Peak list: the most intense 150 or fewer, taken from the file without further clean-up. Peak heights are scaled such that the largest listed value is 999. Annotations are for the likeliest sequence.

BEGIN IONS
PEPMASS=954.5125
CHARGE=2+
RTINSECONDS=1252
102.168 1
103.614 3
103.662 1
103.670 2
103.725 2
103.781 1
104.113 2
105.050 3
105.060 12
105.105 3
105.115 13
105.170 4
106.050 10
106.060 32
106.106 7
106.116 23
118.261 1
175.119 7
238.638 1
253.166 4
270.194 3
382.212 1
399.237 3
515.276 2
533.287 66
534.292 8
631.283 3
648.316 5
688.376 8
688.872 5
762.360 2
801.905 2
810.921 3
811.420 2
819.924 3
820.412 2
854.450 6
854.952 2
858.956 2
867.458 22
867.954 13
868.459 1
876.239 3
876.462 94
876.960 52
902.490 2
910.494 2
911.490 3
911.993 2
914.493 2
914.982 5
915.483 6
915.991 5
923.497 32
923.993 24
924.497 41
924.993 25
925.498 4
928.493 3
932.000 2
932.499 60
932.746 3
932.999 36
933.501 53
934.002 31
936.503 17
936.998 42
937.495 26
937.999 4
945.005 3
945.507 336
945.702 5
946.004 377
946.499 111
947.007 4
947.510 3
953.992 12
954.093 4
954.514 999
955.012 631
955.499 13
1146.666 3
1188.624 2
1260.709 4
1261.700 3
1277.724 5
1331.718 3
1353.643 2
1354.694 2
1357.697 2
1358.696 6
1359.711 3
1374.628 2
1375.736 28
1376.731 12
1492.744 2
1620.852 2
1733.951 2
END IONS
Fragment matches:
175.119 y_1
253.166 b_2-NH3
270.194 b_2
382.212 b_3-NH3
399.237 b_3
533.287 y_5
534.292 y_5 13C
631.283 y_6-NH3
648.316 y_6
688.376 b_11++
688.872 b_11++ 13C
762.360 y_7
810.921 y_14-H2O++
811.420 y_14-H2O++ 13C
819.924 y_14++
867.458 b_15++
867.954 b_15++ 13C
868.459 b_15++ 13C2
945.507 precursor-H2O++
946.004 precursor-H2O++ 13C
946.499 precursor-H2O++ 13C2
947.007 precursor-H2O++ 13C3
954.514 precursor++
955.012 precursor++ 13C
1146.666 b_9
1260.709 b_10
1375.736 b_11
1376.731 b_11 13C
Best candidate: LREITTIYRNDGVAMR
Assignment confidence: toss-up
Neutral mass: 1907.010 Da

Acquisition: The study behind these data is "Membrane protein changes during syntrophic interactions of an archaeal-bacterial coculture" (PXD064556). The study's record names Nitratidesulfovibrio vulgaris str. Hildenborough and Methanococcus maripaludis S2. The digest was prepared with trypsin. Peptides were fragmented with HCD and the spectra were recorded on Orbitrap Exploris 480.